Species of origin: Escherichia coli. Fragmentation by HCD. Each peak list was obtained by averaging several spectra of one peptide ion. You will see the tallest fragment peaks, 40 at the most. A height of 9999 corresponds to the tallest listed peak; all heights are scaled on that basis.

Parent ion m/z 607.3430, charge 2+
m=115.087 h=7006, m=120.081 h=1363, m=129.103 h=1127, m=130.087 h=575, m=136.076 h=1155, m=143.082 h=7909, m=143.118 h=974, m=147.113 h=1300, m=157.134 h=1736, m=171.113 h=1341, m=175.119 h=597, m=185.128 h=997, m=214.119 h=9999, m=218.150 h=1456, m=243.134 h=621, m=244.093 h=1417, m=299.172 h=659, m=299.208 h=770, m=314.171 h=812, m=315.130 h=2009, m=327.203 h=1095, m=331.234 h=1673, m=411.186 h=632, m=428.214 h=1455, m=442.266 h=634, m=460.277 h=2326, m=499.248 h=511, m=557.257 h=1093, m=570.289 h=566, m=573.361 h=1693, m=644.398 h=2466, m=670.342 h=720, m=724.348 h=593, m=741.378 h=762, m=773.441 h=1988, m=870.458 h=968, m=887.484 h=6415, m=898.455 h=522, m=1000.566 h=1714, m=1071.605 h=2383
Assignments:
147.113  y1
218.150  y2
331.234  y3
460.277  y4
573.361  y5
644.398  y6
773.441  y7
887.484  y8
1000.566  y9
1071.605  y10
143.082  b1
214.119  b2
327.203  b3
570.289  b5
129.103  y1-18
130.087  y1-17
442.266  y4-18
870.458  y8-17
115.087  a1
299.208  a3
157.134  internal AI-28
185.128  internal AI
243.134  internal IE
244.093  internal NE
299.172  internal AIN
314.171  internal EAI
315.130  internal NEA
428.214  internal AINE
Putative peptide: [Carbamyl]-VAINEAIELAK (0.99)
PTMs: carbamylation on the N-terminus
Molecular formula: C53H92N14O18
Monoisotopic mass: 1212.6714 Da
Matched intensity: 86%
Bond coverage: 10 of 10
From protein: Transcription antitermination protein NusB (nusB, P0A780)
Residues: 102-112